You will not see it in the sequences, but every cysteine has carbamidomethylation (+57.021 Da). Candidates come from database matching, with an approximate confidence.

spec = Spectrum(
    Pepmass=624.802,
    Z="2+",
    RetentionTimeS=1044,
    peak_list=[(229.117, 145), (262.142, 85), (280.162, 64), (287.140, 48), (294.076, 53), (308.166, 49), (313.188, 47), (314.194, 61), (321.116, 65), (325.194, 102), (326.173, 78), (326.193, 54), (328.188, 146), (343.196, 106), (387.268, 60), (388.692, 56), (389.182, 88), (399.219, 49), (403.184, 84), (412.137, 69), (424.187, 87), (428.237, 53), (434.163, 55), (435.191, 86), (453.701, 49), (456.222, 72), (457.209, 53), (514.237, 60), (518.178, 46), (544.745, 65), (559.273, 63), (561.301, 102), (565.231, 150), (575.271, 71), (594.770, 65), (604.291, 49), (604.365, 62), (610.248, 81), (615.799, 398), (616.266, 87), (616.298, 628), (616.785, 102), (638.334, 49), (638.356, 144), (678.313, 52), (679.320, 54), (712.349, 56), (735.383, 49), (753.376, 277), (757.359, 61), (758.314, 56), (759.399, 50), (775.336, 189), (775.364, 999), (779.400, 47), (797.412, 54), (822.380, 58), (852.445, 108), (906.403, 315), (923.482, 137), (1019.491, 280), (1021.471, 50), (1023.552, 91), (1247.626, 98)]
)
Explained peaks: y2 at 262.14; b3-NH3 at 326.17; b3 at 343.20; y8++ at 453.70; b4-H2O at 456.22; b4-NH3 at 457.21; y5 at 565.23; parent-H2O++ at 615.80; parent-NH3++ at 616.30; y6 at 678.31; y7-H2O at 757.36; y7 at 775.36; b7-H2O at 797.41; y8 at 906.40; y9 at 1019.49
Peptide call: QTIMPLMGDDK, probability 99%
Modifications: none | Molecular formula: C52H89N13O18S2 | Calculated monoisotopic mass: 1247.5890 Da | Explained intensity: 47% | Order not shown by the fragments: Q1-T2, M7-D9, D10-K11

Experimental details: The biological source of the sample is Saccharomyces cerevisiae. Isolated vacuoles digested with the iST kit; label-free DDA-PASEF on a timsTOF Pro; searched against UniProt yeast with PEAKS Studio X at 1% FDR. Sample conditions: strain: BY4741; material: isolated vacuoles; genotype: vps35 deletion; time: stationary phase. The digest was prepared with trypsin. Mass spectrometer used: timsTOF Pro.